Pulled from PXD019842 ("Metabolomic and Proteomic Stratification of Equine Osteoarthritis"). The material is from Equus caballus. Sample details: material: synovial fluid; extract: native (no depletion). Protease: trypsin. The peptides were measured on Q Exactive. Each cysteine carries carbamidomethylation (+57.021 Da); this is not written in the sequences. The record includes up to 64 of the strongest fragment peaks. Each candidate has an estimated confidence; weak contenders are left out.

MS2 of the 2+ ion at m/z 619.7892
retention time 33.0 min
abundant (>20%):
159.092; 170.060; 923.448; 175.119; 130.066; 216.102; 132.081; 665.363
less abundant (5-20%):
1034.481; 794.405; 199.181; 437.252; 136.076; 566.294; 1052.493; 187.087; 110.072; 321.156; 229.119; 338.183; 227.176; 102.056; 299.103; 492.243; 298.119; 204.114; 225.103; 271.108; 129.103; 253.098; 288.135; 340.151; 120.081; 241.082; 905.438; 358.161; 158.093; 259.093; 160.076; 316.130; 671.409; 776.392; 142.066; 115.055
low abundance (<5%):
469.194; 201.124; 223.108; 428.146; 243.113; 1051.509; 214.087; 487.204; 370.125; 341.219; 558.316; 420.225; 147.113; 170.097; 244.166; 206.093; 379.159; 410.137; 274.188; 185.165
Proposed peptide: WQ(+0.98)EEVEVYR
Posterior probability: 0.99
Theoretical neutral mass: 1237.5615 Da | Mass error: +1.9 ppm | Matched intensity: 54% | Bonds covered: 8 of 8
Fragment matches: 175.119 = y1, 338.183 = y2, 437.252 = y3, 566.294 = y4, 665.363 = y5, 794.405 = y6, 923.448 = y7, 1052.493 = y8, 316.130 = b2, 158.093 = y1-NH3, 321.156 = y2-NH3, 420.225 = y3-NH3, 776.392 = y6-H2O, 905.438 = y7-H2O, 1034.481 = y8-H2O, 298.119 = b2-H2O, 299.103 = b2-NH3, 428.146 = b3-NH3, 288.135 = a2, 201.124 = internal EV-CO, 229.119 = internal EV, 241.082 = internal Q(+0.98)E-H2O, 259.093 = internal Q(+0.98)E, 340.151 = internal EEV-H2O, 358.161 = internal EEV, 487.204 = internal Q(+0.98)EEV, 102.056 = immonium E, 136.076 = immonium Y, 159.092 = immonium W